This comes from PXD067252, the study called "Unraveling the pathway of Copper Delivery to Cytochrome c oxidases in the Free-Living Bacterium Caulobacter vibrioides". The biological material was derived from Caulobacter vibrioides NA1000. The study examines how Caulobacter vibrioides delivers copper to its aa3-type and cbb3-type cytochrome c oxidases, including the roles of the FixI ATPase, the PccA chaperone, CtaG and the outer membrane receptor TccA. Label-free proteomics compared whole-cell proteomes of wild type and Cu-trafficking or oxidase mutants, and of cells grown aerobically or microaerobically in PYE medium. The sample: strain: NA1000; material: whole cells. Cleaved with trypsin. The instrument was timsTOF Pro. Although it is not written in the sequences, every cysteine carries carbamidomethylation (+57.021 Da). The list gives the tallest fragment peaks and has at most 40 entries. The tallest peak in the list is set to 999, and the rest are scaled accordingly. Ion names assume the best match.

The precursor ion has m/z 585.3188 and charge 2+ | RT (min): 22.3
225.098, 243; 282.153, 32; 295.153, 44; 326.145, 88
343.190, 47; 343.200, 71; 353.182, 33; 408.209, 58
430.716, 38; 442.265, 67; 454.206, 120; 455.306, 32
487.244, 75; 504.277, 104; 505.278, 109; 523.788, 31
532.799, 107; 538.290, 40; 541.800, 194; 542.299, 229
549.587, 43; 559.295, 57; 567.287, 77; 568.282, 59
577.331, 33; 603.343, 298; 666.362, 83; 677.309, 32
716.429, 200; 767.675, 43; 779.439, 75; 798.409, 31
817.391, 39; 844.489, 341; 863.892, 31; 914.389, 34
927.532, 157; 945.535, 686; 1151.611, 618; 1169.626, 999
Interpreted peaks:
504.277 y(4)
603.343 y(5) +V
716.429 y(6) +L
844.489 y(7) +Q
945.535 y(8) +T
541.800 y(9)^2 +H
225.098 b(2) +SH
326.145 b(3) +T
454.206 b(4) +Q
567.287 b(5) +L
666.362 b(6) +V
779.439 b(7) +L
927.532 y(8)-18
532.799 y(9)-18^2
1169.626 prec
442.265 int TQLV
542.299 y(9)^2 M+1
Best candidate: SHTQLVLTDR (prob. 0.99)
PTMs: none
Monoisotopic mass: 1168.6200 Da
Explained intensity: 71%
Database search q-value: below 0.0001
Protein: LysR-family transcriptional regulator (CCNA_00832, A0A0H3C6M6)
Measured neutral mass: 1168.623 Da
Order taken from the database: T8-R10